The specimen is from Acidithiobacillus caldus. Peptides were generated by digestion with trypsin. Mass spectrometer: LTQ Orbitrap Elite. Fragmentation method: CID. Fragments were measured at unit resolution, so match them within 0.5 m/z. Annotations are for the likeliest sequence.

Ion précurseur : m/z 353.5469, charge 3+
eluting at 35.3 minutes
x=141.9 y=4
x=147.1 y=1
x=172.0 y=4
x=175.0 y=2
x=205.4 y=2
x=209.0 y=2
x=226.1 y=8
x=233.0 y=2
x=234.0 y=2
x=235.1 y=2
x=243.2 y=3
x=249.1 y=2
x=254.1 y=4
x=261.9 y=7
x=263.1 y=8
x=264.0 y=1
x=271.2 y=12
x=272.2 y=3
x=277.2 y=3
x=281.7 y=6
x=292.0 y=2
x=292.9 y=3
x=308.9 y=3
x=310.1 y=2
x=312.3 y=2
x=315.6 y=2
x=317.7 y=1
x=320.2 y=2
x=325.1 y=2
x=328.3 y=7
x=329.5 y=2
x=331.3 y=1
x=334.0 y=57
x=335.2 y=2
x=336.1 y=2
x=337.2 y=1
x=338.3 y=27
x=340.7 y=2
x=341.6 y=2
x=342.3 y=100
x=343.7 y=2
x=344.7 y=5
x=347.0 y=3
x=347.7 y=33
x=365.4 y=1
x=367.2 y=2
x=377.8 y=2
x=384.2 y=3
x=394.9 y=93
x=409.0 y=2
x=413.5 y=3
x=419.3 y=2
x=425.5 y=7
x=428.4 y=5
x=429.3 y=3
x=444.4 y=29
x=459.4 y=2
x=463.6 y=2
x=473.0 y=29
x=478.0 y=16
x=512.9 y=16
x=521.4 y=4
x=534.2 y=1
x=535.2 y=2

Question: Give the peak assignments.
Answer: {"y5++": 338.3, "y5+++": 226.1, "y6++": 394.9, "y7++": 444.4, "y8++": 473.0, "b2": 172.0, "b3": 271.2, "b4": 384.2, "a3": 243.2, "parent-H2O+++": 347.7}

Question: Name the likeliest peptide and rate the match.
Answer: NGVLLHIHR [99%]